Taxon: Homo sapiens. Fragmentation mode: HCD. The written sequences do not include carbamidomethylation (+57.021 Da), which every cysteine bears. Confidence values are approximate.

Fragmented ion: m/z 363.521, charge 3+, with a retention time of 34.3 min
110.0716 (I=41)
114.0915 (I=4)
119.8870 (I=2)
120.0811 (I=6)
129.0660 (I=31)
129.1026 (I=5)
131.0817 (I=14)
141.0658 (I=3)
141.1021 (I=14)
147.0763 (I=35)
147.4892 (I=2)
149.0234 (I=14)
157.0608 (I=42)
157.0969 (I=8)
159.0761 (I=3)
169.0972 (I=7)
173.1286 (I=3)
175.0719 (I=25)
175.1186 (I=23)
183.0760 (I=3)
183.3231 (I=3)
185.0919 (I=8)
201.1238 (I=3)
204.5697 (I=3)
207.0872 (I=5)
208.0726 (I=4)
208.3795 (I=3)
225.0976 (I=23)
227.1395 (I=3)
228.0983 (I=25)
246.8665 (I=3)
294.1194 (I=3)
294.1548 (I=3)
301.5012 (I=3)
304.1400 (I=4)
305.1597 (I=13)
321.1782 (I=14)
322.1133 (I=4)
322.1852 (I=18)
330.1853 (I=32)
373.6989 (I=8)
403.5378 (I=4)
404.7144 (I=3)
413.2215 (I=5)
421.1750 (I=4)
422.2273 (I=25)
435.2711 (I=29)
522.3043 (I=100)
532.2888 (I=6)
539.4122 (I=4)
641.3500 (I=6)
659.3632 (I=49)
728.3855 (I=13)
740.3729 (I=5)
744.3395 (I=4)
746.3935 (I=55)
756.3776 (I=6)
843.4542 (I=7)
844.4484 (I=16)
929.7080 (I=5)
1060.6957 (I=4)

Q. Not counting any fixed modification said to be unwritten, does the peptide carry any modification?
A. None to report.

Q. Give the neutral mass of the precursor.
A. In daltons, 1087.541, from (m/z − 1.00728) × 3.

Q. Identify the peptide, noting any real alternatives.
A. SSAPSHSLFR
Match probability: 99%

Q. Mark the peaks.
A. 175.1186 y1, 322.1852 y2, 435.2711 y3, 522.3043 y4, 659.3632 y5, 330.1853 y5++, 746.3935 y6, 373.6989 y6++, 843.4542 y7, 422.2273 y7++, 175.0719 b2, 305.1597 y2-NH3, 641.3500 y5-H2O, 321.1782 y5-H2O++, 728.3855 y6-H2O, 413.2215 y7-H2O++, 157.0608 b2-H2O, 228.0983 b3-H2O, 147.0763 a2, 131.0817 int(SA-CO), 141.0658 int(SA-H2O), 141.1021 int(AP-CO), 157.0969 int(PS-CO), 159.0761 int(SA), 169.0972 int(AP), 173.1286 int(SL-CO), 185.0919 int(PS), 201.1238 int(SL), 207.0872 int(SH-H2O), 225.0976 int(SH), 110.0716 H immonium, 120.0811 F immonium

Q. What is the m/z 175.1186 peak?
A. The peak at m/z 175.1186 is the ion y1, which here means the last residue (R), charge 1+.

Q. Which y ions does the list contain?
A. y1, y2, y3, y4, y5, y6 and y7.

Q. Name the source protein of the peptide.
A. E3 ubiquitin-protein ligase TRIM31 (TRIM31, Q9BZY9), residues 354 to 363.